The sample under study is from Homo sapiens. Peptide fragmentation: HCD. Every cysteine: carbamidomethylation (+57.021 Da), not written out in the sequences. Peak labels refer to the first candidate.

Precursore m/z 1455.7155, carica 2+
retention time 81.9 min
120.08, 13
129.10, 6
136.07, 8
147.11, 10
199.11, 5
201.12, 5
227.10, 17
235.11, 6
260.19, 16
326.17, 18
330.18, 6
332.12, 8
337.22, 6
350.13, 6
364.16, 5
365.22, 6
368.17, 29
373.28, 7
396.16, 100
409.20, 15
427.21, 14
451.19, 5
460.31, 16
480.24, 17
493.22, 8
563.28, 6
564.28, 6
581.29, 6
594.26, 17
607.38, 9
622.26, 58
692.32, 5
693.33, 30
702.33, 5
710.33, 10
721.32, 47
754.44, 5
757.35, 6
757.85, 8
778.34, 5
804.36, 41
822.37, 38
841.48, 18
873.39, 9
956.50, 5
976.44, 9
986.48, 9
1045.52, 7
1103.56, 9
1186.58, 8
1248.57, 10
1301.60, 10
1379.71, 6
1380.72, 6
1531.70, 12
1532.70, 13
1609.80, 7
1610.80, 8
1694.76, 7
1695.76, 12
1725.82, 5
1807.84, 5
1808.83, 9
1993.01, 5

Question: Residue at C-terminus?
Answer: That is lysine (K).

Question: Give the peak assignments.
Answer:
* 120.08 = immonium F
* 129.10 = y1-H2O
* 136.07 = immonium Y
* 147.11 = y1
* 199.11 = int TP
* 201.12 = int VT
* 227.10 = int PE
* 235.11 = int SF
* 260.19 = y2
* 326.17 = int PEV
* 332.12 = int FDS-H2O
* 350.13 = int FDS
* 364.16 = int HPE
* 365.22 = int PGPI
* 368.17 = a3
* 373.28 = y3
* 396.16 = b3
* 427.21 = int PEVT
* 460.31 = y4
* 480.24 = int PGPID
* 493.22 = b4
* 581.29 = int PEVTPG
* 594.26 = a5
* 607.38 = y5
* 622.26 = b5
* 693.33 = a6
* 721.32 = b6
* 754.44 = y6
* 757.35 = b14-H2O²⁺
* 757.85 = b14-H2O²⁺+i
* 804.36 = b7-H2O
* 822.37 = b7
* 841.48 = y7
* 956.50 = y8
* 976.44 = b9
* 1103.56 = y9
* 1186.58 = b11
* 1301.60 = b12
* 1379.71 = y11
* 1380.72 = y11+i
* 1531.70 = b14
* 1532.70 = b14+i
* 1609.80 = y13
* 1610.80 = y13+i
* 1694.76 = b15
* 1695.76 = b15+i
* 1807.84 = b16
* 1808.83 = b16+i

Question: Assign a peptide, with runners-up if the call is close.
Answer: [-17.0265]-QFHPEVTPGPIDTEYLFDSFFSLIK (confidence 99%)

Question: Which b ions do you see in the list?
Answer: b3, b4, b5, b6, b7, b9, b11, b12, b14, b15 and b16.